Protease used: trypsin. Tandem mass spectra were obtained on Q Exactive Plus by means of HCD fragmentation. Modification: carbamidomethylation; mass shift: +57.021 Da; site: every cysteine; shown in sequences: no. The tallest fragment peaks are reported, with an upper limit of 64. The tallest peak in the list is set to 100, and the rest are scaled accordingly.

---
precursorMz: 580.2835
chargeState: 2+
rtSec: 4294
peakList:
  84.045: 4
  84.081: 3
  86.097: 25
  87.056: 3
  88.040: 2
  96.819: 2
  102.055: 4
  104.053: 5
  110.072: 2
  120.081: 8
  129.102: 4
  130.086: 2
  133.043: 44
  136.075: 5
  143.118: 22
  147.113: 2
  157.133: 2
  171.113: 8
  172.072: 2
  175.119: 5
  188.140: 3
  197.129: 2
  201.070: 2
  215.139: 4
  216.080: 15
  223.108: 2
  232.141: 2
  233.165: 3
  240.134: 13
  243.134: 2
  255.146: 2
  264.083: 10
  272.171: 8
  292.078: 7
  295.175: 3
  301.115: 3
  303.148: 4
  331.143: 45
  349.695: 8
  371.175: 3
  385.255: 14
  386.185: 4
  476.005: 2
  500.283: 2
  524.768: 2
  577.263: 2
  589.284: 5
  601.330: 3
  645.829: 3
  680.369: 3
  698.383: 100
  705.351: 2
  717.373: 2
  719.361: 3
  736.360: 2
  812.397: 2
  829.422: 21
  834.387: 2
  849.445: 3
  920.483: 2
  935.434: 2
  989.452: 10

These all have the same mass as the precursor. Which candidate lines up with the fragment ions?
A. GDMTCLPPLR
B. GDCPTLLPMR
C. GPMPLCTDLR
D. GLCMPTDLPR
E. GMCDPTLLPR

The peptide is GLCMPTDLPR (D). Matched b and y ion counts: 2 for A, 1 for B, 1 for C, 11 for D and 3 for E.

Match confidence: confident, 99%
Assigned peaks: 698.383 is y(6)+; 331.143 is b(3)+; 133.043 is imm. C(cam); 86.097 is imm. L/I; 143.118 is a(2)+; 829.422 is y(7)+; 385.255 is y(3)+; 264.083 is CM-CO internal; 989.452 is y(8)+; 349.695 is y(6)++; 272.171 is y(2)+; 171.113 is b(2)+; 292.078 is CM internal; 104.053 is imm. M; 175.119 is y(1)+; 303.148 is a(3)+; 601.330 is y(5)+; 680.369 is y(6)-H2O+; 500.283 is y(4)+; 255.146 is y(2)-NH3+; 88.040 is imm. D; 812.397 is y(7)-NH3+